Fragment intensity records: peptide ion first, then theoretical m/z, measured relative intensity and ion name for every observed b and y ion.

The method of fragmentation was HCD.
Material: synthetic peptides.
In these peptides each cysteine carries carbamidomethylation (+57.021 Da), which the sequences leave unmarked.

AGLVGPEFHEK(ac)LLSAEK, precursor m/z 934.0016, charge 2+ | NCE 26
BEGIN PEAKS
• 147.113 : 6 = y1
• 242.150 : 33 = b3
• 276.155 : 6 = y2
• 341.218 : 6 = b4
• 347.193 : 6 = y3
• 434.225 : 19 = y4
• 547.309 : 6 = y5
• 622.338 : 5 = y10^2
• 735.385 : 50 = y12^2
• 763.896 : 100 = y13^2
• 813.430 : 35 = y14^2
• 869.972 : 8 = y15^2
• 959.541 : 7 = y8
• 1096.600 : 18 = y9
• 1243.668 : 6 = y10
• 1433.779 : 8 = b13
• 1469.763 : 24 = y12
• 1526.785 : 32 = y13
END PEAKS

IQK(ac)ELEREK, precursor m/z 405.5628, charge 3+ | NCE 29
BEGIN PEAKS
• 147.113 : 29 = y1
• 216.632 : 2 = y3^2
• 242.150 : 10 = b2
• 337.695 : 7 = y5^2
• 402.217 : 8 = y6^2
• 412.255 : 7 = b3
• 432.257 : 27 = y3
• 487.269 : 100 = y7^2
• 541.298 : 5 = b4
• 551.299 : 40 = y8^2
• 561.299 : 43 = y4
• 674.383 : 58 = y5
• 803.426 : 60 = y6
• 973.531 : 9 = y7
END PEAKS

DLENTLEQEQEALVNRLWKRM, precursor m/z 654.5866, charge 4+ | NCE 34
BEGIN PEAKS
• 150.058 : 65 = y1
• 229.118 : 72 = b2
• 358.161 : 18 = b3
• 472.204 : 7 = b4
• 502.285 : 13 = y7^2
• 551.819 : 38 = y8^2
• 573.251 : 13 = b5
• 608.361 : 44 = y9^2
• 643.879 : 97 = y10^2
• 644.004 : 7 = y15^3
• 686.336 : 11 = b6
• 708.401 : 99 = y11^2
• 772.430 : 90 = y12^2
• 796.409 : 6 = y19^3
• 836.951 : 85 = y13^2
• 900.981 : 72 = y14^2
• 965.502 : 100 = y15^2
• 1022.044 : 35 = y16^2
• 1072.568 : 10 = y17^2
END PEAKS

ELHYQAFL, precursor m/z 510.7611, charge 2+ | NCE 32
BEGIN PEAKS
• 132.102 : 55 = y1
• 279.170 : 25 = y2
• 380.193 : 47 = b3
• 543.256 : 21 = b4
• 671.315 : 57 = b5
• 742.352 : 100 = b6
• 889.420 : 11 = b7
END PEAKS

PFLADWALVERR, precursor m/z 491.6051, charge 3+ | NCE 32
BEGIN PEAKS
• 166.114 : 3 = y2^2
• 175.119 : 9 = y1
• 245.128 : 21 = b2
• 331.220 : 9 = y2
• 358.213 : 4 = b3
• 372.230 : 2 = y6^2
• 460.263 : 2 = y3
• 465.269 : 45 = y7^2
• 522.783 : 9 = y8^2
• 544.277 : 1 = b5
• 558.301 : 35 = y9^2
• 559.331 : 4 = y4
• 614.844 : 100 = y10^2
• 672.415 : 1 = y5
• 688.378 : 97 = y11^2
• 743.452 : 2 = y6
• 1115.596 : 1 = y9
END PEAKS

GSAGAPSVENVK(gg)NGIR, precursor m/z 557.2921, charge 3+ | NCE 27
BEGIN PEAKS
• 145.061 : 3 = b2
• 175.119 : 4 = y1
• 216.098 : 1 = b3
• 273.119 : 3 = b4
• 344.156 : 6 = b5
• 345.224 : 1 = y3
• 459.267 : 5 = y4
• 571.817 : 2 = y9^2
• 615.333 : 3 = y10^2
• 663.860 : 100 = y11^2
• 699.378 : 9 = y12^2
• 701.405 : 10 = y5
• 727.889 : 16 = y13^2
• 763.408 : 12 = y14^2
• 800.474 : 4 = y6
• 914.517 : 6 = y7
• 1043.559 : 7 = y8
• 1142.628 : 3 = y9
• 1229.660 : 2 = y10
END PEAKS

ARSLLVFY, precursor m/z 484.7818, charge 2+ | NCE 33
BEGIN PEAKS
• 182.081 : 44 = y1
• 228.146 : 2 = b2
• 315.178 : 2 = b3
• 329.150 : 32 = y2
• 428.262 : 5 = b4
• 541.346 : 43 = b5
• 640.414 : 100 = b6
• 787.482 : 35 = b7
END PEAKS

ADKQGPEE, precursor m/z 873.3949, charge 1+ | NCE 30
BEGIN PEAKS
• 315.166 : 36 = b3
• 374.156 : 44 = y3
• 431.177 : 43 = y4
• 443.225 : 100 = b4
• 500.246 : 61 = b5
• 559.236 : 43 = y5
• 687.331 : 44 = y6
END PEAKS